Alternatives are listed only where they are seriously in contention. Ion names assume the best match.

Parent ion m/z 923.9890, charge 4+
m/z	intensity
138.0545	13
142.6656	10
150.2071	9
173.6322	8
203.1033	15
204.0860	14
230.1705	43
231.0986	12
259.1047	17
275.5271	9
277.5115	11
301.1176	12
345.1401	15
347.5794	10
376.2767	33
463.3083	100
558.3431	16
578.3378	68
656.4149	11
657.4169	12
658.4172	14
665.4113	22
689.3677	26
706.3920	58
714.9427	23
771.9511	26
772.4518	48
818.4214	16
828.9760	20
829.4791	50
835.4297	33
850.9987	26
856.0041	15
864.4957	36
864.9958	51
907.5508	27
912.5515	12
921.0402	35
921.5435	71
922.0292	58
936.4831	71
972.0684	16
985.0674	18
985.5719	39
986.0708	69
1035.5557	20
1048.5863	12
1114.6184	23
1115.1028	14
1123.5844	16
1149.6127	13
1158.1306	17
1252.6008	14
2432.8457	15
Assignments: y1 +K[+229.1629] (376.2767); y2 +S (463.3083); y3 +D (578.3378); y4 +Q (706.3920); y5 +E (835.4297); y6 +T (936.4831); y7 +V (1035.5557); b3 +EAK[+229.1629] (558.3431); b4 +V (657.4169); b9++ (771.9511); b10++ +N (828.9760); b11++ +A (864.4957); b12++ +L (921.0402); b13++ +Q (985.0674); y4-NH3 (689.3677); y5-NH3 (818.4214); b15-NH3++ (1048.5863); internal-TE-CO (203.1033); internal-TE (231.0986); internal-SGN (259.1047); internal-SQE (345.1401); whole tag (230.1705); b9++ isotope (772.4518); b11++ isotope (864.9958); b12++ isotope (921.5435); b13++ isotope (985.5719); b13++ 2nd isotope (986.0708)
Best candidate: EAK[+229.1629]VQWK[+229.1629]VDNALQSGNSQESVTEQDSK[+229.1629]
Estimated probability: 99%
Modifications: a TMT 6/10/11-plex tag on K3, a TMT 6/10/11-plex tag on K7 and a TMT 6/10/11-plex tag on K27; Theoretical neutral mass: 3691.9262 Da; Error: +0.2 ppm; Explained intensity: 67%; Bonds covered: 14 of 26; Precursor neutral mass: 3691.927 Da

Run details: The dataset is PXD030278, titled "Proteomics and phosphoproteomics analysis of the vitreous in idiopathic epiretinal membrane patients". The specimen is from Homo sapiens. Sample details: material: vitreous humor. The digestion used trypsin. Acquired on Orbitrap Exploris 480 with HCD.